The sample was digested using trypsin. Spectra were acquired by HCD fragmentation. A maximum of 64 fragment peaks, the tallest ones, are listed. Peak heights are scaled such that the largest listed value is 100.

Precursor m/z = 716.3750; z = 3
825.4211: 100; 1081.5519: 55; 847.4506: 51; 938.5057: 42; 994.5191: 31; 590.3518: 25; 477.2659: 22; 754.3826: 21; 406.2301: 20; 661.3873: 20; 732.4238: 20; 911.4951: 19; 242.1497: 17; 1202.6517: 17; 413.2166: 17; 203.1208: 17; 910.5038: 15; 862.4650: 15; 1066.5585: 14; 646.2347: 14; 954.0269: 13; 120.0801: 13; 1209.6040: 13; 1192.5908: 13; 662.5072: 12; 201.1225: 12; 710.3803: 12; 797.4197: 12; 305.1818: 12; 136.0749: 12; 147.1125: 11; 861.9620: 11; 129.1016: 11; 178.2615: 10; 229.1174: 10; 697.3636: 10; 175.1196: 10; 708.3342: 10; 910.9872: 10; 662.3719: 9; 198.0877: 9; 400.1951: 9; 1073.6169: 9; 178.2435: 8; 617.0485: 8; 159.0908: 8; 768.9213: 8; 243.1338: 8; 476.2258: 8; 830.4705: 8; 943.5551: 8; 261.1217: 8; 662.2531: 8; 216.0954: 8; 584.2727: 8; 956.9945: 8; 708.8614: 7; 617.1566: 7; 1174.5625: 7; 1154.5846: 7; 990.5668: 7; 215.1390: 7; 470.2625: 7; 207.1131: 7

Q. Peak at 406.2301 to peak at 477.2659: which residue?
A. gap=71.0358; residue=alanine (A); residue mass=71.0371

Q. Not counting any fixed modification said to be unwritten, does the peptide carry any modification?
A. No reportable modification.

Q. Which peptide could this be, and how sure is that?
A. NERPSIGALQSFDAALATGTK [99%]

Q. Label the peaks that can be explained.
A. immonium F 120.0801, y1-H2O+ 129.1016, y1+ 147.1125, SI internal 201.1225, a2+ 216.0954, LQ internal 242.1497, y3+ 305.1818, b3+ 400.1951, y4+ 406.2301, b8++ 413.2166, y5+ 477.2659, b5+ 584.2727, y6+ 590.3518, y7+ 661.3873, b6+ 697.3636, y8+ 732.4238, b7+ 754.3826, b8+ 825.4211, y9+ 847.4506, a9+ 910.5038, b9+ 938.5057, y10+ 994.5191, b10+ 1066.5585, y11+ 1081.5519, y12-NH3+ 1192.5908, y12+ 1209.6040

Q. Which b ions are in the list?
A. b3, b5, b6, b7, b8, b9 and b10.